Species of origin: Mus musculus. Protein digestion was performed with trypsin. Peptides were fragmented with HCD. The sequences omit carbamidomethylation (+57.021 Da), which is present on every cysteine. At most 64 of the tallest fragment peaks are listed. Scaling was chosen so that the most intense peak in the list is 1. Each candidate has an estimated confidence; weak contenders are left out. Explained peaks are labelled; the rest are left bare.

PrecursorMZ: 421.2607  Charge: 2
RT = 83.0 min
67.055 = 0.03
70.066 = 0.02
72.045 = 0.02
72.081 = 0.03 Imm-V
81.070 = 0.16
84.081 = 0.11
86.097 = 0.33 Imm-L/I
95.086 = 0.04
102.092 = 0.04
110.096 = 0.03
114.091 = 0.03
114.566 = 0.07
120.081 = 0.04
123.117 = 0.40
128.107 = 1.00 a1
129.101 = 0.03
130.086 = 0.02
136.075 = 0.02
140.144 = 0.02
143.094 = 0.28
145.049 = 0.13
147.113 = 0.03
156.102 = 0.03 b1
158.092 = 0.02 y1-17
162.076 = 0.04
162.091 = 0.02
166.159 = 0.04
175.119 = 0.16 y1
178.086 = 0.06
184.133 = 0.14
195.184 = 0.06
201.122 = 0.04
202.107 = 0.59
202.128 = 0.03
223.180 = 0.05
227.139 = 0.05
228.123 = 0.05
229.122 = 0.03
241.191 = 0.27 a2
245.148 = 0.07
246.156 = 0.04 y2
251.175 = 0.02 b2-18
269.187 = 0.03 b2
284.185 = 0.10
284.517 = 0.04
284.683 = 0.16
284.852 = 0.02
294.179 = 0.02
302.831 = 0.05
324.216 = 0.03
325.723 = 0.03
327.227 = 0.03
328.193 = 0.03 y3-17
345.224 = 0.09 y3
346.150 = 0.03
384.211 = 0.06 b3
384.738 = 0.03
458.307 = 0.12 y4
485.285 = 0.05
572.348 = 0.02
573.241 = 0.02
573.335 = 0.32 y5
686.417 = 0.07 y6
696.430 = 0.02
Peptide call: (+42.01)-LLDIVAR
Confidence: 0.90
Other contenders: -
PTMs: acetylation on the N-terminus | Formula: C38H68N10O11 | Monoisotopic mass: 840.5069 Da | Matched intensity: 43% | Bonds covered: 6 of 6 | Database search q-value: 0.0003 | Organism: Mus musculus | Measured neutral mass: 840.507 Da